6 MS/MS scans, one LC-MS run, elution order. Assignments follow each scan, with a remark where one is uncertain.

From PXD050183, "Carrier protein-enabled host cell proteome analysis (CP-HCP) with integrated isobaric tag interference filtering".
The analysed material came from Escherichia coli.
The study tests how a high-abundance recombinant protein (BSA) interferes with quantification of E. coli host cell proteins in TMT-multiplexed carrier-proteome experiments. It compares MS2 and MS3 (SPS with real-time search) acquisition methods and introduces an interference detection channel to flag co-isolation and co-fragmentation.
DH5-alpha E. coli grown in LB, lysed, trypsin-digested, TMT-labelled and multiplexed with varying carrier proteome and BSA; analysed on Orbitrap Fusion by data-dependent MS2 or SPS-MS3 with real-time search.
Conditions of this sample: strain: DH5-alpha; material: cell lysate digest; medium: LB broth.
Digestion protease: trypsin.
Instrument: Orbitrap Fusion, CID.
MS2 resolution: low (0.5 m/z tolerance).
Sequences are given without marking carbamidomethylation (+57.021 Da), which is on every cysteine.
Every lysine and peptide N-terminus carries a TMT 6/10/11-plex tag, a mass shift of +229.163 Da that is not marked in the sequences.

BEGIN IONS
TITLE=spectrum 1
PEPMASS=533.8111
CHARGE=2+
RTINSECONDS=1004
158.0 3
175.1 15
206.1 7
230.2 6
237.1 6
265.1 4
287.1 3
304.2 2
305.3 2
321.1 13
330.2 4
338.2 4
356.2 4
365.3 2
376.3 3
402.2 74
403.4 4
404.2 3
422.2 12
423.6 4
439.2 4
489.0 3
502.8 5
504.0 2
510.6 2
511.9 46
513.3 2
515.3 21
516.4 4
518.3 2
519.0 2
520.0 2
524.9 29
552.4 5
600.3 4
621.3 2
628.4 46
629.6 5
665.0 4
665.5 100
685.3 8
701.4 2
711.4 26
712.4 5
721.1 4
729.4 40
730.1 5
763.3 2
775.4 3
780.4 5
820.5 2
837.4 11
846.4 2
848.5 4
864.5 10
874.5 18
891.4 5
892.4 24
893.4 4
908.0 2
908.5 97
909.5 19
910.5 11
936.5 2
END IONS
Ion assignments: 158.0 y1-NH3, 175.1 y1, 287.1 b1, 321.1 y2-NH3, 338.2 y2, 402.2 b2, 403.4 b2 M+1, 422.2 y3-NH3, 439.2 y3, 515.3 b3, 516.4 b3 M+1, 524.9 p-H2O^2, 552.4 y4, 628.4 b4, 665.5 y5, 711.4 b5-H2O, 712.4 b5-H2O M+1, 729.4 b5, 780.4 y6, 864.5 a6, 874.5 b6-H2O, 892.4 b6, 893.4 b6 M+1
Peptide call: GDIITYR - high, 99%
Elemental formula: C45[13C]4H80N11[15N]O14 | Taxon: Escherichia coli

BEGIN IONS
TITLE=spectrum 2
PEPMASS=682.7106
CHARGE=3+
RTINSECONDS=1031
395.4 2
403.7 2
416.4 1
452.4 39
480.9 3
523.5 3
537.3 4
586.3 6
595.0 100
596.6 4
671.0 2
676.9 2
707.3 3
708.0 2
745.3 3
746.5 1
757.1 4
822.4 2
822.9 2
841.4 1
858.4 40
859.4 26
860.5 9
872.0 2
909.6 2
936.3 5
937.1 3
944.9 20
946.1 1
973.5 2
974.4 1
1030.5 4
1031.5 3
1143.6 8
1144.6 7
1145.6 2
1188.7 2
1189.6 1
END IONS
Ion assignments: 452.4 b4^2, 480.9 b5^2, 537.3 b6^2, 595.0 b7^2, 707.3 b9^2, 757.1 b10^2, 858.4 y7, 859.4 y7 M+1, 872.0 b12^2, 973.5 y8, 974.4 y8 M+1, 1143.6 y10, 1144.6 y10 M+1, 1188.7 b7, 1189.6 b7 M+1
Peptide call: SKNN[Deamidated]GIDPQVMVER - fairly high, 85%; else SKN[Deamidated]NGIDPQVMVER - very low, 15%
Elemental formula: C81[13C]8H150N22[15N]2O28S | Taxon: Escherichia coli

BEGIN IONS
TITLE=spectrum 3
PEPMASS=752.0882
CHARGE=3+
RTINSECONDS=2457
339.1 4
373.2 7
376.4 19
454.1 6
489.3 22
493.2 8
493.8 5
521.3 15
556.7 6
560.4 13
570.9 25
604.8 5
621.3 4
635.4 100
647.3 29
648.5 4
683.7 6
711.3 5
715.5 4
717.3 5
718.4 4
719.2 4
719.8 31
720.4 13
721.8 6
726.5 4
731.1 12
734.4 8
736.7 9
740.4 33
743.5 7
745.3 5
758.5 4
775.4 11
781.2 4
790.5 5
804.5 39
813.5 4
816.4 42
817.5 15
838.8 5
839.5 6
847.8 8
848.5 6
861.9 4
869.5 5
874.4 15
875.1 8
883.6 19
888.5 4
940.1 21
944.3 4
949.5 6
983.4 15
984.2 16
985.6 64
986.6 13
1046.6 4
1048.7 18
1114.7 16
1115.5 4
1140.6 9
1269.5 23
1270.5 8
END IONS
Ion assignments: 373.2 b4^2, 376.4 y1, 489.3 y2, 493.2 y7^2, 521.3 b8^2, 560.4 y3, 570.9 b9^2, 635.4 b10^2, 647.3 y4, 648.5 y4 M+1, 683.7 b11^2, 717.3 a4, 719.8 y12^2, 740.4 b12^2, 745.3 b4, 758.5 y5-NH3, 775.4 y5, 804.5 b13^2, 816.4 b5, 817.5 b5 M+1, 847.8 b14^2, 874.4 b15-H2O^2, 883.6 b15^2, 888.5 y6, 940.1 b16^2, 985.6 y7, 986.6 y7 M+1, 1114.7 y8, 1140.6 b9, 1269.5 b10, 1270.5 b10 M+1
Peptide call: FCAHAPGAVEPLQSAIK - high, 99%
Elemental formula: C96[13C]8H166N24[15N]2O27S | Taxon: Escherichia coli

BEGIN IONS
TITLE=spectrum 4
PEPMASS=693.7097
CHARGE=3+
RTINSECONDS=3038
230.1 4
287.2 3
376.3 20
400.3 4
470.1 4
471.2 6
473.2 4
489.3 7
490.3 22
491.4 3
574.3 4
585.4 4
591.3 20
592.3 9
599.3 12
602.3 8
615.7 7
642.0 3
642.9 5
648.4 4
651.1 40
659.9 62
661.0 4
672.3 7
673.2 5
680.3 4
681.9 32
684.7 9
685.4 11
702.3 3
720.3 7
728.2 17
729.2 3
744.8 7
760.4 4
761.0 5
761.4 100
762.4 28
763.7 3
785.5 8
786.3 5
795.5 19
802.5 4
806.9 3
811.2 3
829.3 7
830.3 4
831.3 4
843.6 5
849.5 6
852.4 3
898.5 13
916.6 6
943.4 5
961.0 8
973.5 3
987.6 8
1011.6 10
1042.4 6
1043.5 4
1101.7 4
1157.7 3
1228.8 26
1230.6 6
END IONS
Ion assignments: 376.3 y1, 490.3 y2, 491.4 y2 M+1, 591.3 y3 or b3, 602.3 y8-H2O^2, 648.4 b4, 659.9 y9^2, 702.3 y4-H2O, 720.3 y4, 761.4 b5, 762.4 b5 M+1, 795.5 b12^2, 849.5 y5, 852.4 b13^2, 973.5 b7, 1101.7 b8, 1230.6 b9
Peptide call: TLFGIPDQEEETNK - high, 99%
Elemental formula: C86[13C]8H149N19[15N]2O31 | Taxon: Escherichia coli

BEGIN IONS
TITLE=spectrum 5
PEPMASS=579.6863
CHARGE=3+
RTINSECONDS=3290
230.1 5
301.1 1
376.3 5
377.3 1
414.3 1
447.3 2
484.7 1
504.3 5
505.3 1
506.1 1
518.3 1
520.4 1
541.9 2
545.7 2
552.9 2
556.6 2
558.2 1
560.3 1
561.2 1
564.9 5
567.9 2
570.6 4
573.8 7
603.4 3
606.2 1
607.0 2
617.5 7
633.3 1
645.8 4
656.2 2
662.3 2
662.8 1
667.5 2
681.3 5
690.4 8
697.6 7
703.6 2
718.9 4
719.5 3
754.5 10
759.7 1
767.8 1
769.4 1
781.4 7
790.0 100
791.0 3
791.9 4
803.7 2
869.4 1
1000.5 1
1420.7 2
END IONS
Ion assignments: 376.3 y1, 377.3 y1 M+1, 447.3 y2, 504.3 y3, 505.3 y3 M+1, 573.8 p-H2O^3, 617.5 b10^2, 645.8 b11^2, 662.3 y11^2, 681.3 b12^2, 718.9 y12^2, 869.4 y6
Peptide call: ALGANLVLTEGAK plus a sodium ion in place of a proton (+21.982 Da), site not determined - low, 40%; else none of these - low, 60%

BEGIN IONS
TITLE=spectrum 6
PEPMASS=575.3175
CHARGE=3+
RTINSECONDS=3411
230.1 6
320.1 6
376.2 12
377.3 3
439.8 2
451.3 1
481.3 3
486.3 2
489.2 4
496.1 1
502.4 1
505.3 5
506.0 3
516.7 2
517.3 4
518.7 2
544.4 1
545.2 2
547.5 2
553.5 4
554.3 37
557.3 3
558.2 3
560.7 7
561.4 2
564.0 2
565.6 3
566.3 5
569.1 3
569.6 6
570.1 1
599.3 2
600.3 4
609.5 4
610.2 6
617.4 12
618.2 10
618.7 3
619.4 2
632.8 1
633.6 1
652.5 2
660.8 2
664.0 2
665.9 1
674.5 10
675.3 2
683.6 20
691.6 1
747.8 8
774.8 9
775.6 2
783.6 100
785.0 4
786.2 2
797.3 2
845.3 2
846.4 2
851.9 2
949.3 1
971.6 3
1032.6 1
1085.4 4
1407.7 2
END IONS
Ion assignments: nothing assigned
Peptide call: unknown